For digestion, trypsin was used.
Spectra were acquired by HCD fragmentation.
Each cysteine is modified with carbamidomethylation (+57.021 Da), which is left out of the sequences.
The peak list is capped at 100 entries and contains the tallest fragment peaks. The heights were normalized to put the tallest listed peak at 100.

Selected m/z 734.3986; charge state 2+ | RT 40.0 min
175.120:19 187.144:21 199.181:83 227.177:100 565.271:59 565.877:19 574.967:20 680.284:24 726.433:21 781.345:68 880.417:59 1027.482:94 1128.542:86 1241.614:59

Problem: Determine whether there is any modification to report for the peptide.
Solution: No modification to report.

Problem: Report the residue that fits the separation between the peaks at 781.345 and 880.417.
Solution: With a residue mass of 99.068, valine (V) matches the gap of 99.072.

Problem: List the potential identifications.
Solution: ILLTFVTDFNER [very strong, 99%]

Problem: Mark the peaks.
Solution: 227.177 b2, 1027.482 y8, 1128.542 y9, 199.181 a2, 781.345 y6, 565.271 y4, 880.417 y7, 1241.614 y10, 175.120 y1

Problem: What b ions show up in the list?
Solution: b2.

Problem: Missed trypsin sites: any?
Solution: Missed cleavages: none.

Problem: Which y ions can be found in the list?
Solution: y1, y4, y6, y7, y8, y9 and y10.